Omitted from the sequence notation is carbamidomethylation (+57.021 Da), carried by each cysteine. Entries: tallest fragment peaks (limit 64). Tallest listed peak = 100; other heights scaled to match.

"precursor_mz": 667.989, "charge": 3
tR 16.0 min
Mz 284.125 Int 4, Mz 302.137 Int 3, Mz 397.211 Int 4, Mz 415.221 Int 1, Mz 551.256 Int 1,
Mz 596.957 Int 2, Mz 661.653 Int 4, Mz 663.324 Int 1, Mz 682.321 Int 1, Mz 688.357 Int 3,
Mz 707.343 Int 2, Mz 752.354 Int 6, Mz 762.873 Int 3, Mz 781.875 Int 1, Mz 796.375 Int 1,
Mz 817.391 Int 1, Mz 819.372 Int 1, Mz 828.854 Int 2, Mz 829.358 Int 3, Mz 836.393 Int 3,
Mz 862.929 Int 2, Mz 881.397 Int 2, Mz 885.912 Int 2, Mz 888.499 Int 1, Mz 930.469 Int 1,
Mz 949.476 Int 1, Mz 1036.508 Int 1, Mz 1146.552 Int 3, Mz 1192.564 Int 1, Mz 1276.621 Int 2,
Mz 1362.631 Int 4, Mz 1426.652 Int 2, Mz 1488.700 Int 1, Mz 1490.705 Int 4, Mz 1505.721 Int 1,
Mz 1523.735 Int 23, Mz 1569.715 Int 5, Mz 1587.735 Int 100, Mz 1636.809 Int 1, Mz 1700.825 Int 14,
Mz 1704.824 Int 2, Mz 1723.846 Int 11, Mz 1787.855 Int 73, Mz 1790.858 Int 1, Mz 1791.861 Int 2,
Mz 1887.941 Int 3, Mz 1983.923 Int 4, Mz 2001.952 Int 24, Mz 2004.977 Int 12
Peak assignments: 752.354 -> y5 | 881.397 -> y6 | 1146.552 -> y8 | 1362.631 -> y10 | 1490.705 -> y11 | 1587.735 -> y12 | 1700.825 -> y13 | 1787.855 -> y14 | 302.137 -> b3 | 415.221 -> b4 | 688.357 -> y5-CH4SO | 1523.735 -> y12-CH4SO | 1569.715 -> y12-H2O | 885.912 -> y14-NH3 2+ | 284.125 -> b3-H2O | 397.211 -> b4-H2O | 2001.952 -> parent | 707.343 -> internal PQSEHK
Proposed peptides: {"DVSLPQSEHKEPWFM[+15.9949]R": "high, 99%"}
Modified residues: oxidation on M15; Measured neutral mass: 2000.945 Da; Residues the ladder does not order: D1-V2, S7-E8, H9-K10, P12-R16

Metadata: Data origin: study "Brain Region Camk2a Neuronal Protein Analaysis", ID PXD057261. The sample comes from Mus musculus. Brain tissue sonicated in urea/SDS lysis buffer, lipid and nucleic acid removal, pre-clearing, enrichment of azide-labelled proteins on DBCO agarose beads, digestion, desalting; nanoElute C18 25 cm, 32 min gradient, timsTOF Pro DDA-PASEF. Sample conditions: extract: BONCAT-labelled protein enrichment (DBCO beads). The protein sample was treated with trypsin for digestion. Instrument of acquisition: timsTOF Pro.